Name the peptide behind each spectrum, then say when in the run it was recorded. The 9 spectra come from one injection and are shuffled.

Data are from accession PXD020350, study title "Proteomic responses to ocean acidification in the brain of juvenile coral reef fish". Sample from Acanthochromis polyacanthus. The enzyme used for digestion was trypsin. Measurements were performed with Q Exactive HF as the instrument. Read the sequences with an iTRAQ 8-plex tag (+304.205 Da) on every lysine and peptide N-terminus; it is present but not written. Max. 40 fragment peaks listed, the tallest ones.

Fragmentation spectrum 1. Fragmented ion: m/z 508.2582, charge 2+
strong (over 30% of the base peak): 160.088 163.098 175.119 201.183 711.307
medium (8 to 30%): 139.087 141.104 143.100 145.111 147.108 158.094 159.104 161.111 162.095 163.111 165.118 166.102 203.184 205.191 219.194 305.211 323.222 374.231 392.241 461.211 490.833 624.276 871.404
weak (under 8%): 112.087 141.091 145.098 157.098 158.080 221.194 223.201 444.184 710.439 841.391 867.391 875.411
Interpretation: SYGGGDR (0.95)
Assigned peaks: 175.12 y1, 624.28 y6, 461.21 y5, 392.24 b1, 158.09 y1-NH3, 305.21 cleaved tag, 112.09 imm(R-NH3), 444.18 y5-NH3, 841.39 b6
RT: 5.9 min

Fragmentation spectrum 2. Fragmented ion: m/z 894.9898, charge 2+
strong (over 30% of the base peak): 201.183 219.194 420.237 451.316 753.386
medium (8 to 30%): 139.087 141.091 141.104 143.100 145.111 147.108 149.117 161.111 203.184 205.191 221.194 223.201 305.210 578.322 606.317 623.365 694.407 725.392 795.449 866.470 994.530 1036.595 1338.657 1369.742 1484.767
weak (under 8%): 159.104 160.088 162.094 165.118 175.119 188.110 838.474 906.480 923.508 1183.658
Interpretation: DWFLQTAGDK (0.99)
Assigned peaks: 420.24 b1, 451.32 y1, 753.39 b3, 606.32 b2, 866.47 b4, 305.21 cleaved tag, 994.53 b5, 623.37 y3, 795.45 y5, 725.39 a3, 578.32 a2, 1036.60 y7, 694.41 y4, 1338.66 b9, 1369.74 y9, 906.48 y6-NH3, 923.51 y6, 1183.66 y8, 838.47 a4
RT: 28.2 min

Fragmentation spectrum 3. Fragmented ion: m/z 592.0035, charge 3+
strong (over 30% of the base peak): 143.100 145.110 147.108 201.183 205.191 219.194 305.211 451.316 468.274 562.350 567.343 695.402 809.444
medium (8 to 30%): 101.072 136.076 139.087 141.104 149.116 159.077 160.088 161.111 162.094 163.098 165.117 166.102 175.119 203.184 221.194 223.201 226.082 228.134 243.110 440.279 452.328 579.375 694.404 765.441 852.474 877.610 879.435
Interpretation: YVQNLSADQK (0.99)
Assigned peaks: 468.27 b1, 451.32 y1, 809.44 b4, 567.34 b2, 695.40 b3, 305.21 cleaved tag, 562.35 y2-NH3, 852.47 y5, 101.07 imm(Q), 579.38 y2, 694.40 y3, 765.44 y4, 228.13 int. VQ, 136.08 imm(Y), 440.28 a1, 243.11 int. QN, 159.08 int. SA
RT: 18.5 min

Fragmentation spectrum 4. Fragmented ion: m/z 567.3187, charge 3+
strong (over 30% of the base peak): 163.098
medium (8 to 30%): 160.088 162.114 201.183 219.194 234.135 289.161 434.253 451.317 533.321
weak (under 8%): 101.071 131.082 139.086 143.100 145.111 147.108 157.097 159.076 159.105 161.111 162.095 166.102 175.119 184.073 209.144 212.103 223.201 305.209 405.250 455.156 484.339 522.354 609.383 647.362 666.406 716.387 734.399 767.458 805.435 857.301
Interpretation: EVNSAQTGSAK (0.99)
Assigned peaks: 434.25 b1, 451.32 y1, 533.32 b2, 101.07 imm(Q), 734.40 b4, 647.36 b3, 666.41 y4, 522.35 y2, 716.39 b4-H2O, 805.44 b5, 305.21 cleaved tag, 767.46 y5, 609.38 y3
RT: 10.2 min

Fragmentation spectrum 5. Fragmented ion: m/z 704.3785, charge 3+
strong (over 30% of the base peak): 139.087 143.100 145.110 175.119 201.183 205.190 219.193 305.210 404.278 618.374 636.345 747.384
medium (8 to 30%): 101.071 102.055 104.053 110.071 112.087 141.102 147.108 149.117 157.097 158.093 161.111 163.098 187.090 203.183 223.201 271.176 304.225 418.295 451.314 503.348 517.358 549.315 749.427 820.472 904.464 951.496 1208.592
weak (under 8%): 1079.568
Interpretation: VVDEREQMAISGGFIR (0.99)
Assigned peaks: 618.37 b3, 175.12 y1, 404.28 b1, 747.38 y13++, 636.35 y6, 305.21 cleaved tag, 820.47 y8, 749.43 y7, 271.18 y2-NH3, 158.09 y1-NH3, 503.35 b2, 951.50 y9, 101.07 imm(Q), 104.05 imm(M), 102.06 imm(E), 1208.59 y11, 112.09 imm(R-NH3), 549.32 y5, 1079.57 y10
RT: 26.7 min

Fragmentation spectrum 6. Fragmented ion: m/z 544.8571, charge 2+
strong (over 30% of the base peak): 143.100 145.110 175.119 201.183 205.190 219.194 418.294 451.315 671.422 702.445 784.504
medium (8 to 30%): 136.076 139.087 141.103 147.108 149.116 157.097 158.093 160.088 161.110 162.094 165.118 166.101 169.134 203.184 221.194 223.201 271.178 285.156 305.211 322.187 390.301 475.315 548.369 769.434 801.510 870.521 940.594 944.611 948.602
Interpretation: LGLNVLR (0.95)
Assigned peaks: 175.12 y1, 671.42 y6, 418.29 b1, 702.45 b4, 305.21 cleaved tag, 158.09 y1-NH3, 801.51 b5, 475.32 b2, 271.18 y2-NH3, 285.16 int. GLN, 390.30 a1
RT: 25.5 min

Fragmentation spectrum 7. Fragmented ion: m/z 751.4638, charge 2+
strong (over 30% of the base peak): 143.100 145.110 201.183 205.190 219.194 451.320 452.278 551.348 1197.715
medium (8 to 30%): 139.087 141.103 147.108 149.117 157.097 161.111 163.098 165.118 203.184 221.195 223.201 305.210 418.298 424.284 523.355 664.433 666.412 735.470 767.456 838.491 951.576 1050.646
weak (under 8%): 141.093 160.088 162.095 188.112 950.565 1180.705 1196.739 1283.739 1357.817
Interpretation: FVIATNTK (0.99)
Assigned peaks: 452.28 b1, 551.35 b2, 451.32 y1, 664.43 b3, 305.21 cleaved tag, 951.58 y6, 838.49 y5, 424.28 a1, 735.47 b4, 1050.65 y7, 767.46 y4, 523.36 a2, 666.41 y3, 950.57 b6
RT: 21.7 min

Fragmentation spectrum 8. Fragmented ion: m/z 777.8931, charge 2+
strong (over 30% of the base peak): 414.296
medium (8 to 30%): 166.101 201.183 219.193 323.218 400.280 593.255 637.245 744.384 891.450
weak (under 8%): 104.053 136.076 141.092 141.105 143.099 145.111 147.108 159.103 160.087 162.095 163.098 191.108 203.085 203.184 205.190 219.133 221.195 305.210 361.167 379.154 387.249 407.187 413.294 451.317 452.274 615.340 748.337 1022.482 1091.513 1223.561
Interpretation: FYEFMSNILS (0.99)
Assigned peaks: 891.45 b4, 744.38 b3, 1223.56 b7, 104.05 imm(M), 305.21 cleaved tag, 452.27 b1, 615.34 b2, 1022.48 b5, 219.13 y2, 1091.51 b6-H2O, 136.08 imm(Y)
RT: 46.2 min

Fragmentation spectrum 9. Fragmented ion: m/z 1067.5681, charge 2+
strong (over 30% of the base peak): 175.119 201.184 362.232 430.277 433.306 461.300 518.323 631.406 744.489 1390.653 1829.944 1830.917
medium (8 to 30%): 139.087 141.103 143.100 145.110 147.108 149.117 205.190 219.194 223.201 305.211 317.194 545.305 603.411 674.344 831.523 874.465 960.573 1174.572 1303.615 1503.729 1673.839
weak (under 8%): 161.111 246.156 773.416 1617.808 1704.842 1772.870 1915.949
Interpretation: GVGIISEGNETVEDIAAR (0.99)
Assigned peaks: 362.23 b1, 430.28 y4, 518.32 b3, 461.30 b2, 631.41 b4, 433.31 a2, 175.12 y1, 1390.65 y13, 744.49 b5, 603.41 a4, 1174.57 y11, 1673.84 y16, 1503.73 y14, 545.31 y5, 317.19 y3, 874.47 y8, 960.57 b7, 305.21 cleaved tag, 831.52 b6, 674.34 y6, 1303.62 y12, 246.16 y2, 1704.84 b14, 773.42 y7
RT: 30.0 min